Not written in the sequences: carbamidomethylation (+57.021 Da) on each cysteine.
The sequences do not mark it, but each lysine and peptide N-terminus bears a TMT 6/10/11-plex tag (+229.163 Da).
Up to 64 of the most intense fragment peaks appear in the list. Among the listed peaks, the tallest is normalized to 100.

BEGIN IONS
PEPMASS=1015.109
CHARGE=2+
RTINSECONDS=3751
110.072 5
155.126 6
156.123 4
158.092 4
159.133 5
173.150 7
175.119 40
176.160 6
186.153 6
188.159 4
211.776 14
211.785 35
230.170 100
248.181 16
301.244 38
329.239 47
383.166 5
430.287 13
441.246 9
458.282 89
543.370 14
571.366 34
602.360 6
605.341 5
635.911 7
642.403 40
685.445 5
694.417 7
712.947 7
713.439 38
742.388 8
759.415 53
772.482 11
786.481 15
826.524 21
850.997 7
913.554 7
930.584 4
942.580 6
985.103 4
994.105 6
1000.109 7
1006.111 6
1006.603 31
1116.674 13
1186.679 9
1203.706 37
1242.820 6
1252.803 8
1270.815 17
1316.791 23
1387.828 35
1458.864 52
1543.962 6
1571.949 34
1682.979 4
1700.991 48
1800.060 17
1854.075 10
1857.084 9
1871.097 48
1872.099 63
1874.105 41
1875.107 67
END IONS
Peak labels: 158.092 is y1-NH3, 175.119 is y1, 230.170 is cleaved tag, 301.244 is a1, 329.239 is b1, 430.287 is a2, 441.246 is y4-NH3, 458.282 is b2, 543.370 is a3, 571.366 is b3, 602.360 is y9^2, 605.341 is y5, 635.911 is b8^2, 642.403 is b4, 685.445 is a5, 694.417 is y11^2, 712.947 is b10^2, 713.439 is b5, 742.388 is y7-NH3, 759.415 is y7, 786.481 is b11^2, 826.524 is b6, 850.997 is y14^2, 913.554 is b7, 1006.111 is precursor-H2O^2, 1006.603 is precursor-NH3^2, 1116.674 is y8, 1186.679 is y9-NH3, 1203.706 is y9, 1242.820 is a8, 1252.803 is b8-H2O, 1270.815 is b8, 1316.791 is y10, 1387.828 is y11, 1458.864 is y12, 1543.962 is a11, 1571.949 is b11, 1682.979 is y14-H2O, 1700.991 is y14
Likeliest peptide: VEIAAISKPGFPSVR, 0.99
Molecular formula: C88[13C]8H159N21[15N]2O24
Intensity explained: 70%
Bonds covered: 11 of 14
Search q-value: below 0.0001
Observed mass: 2028.203 Da
Order not fixed by the main ion series: P9-G10, P12-V14

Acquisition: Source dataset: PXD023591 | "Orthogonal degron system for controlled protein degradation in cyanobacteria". The biological source of the sample is Synechococcus elongatus PCC 7942 = FACHB-805. Recorded for this sample: strain: PCC 7942; method: TMT labelling, nanoLC-MS/MS Q Exactive HF-X, HCD DDA; mixed conditions: uninduced, 2 h induced, 4 h induced degron system (3 replicates each). Digestion: trypsin.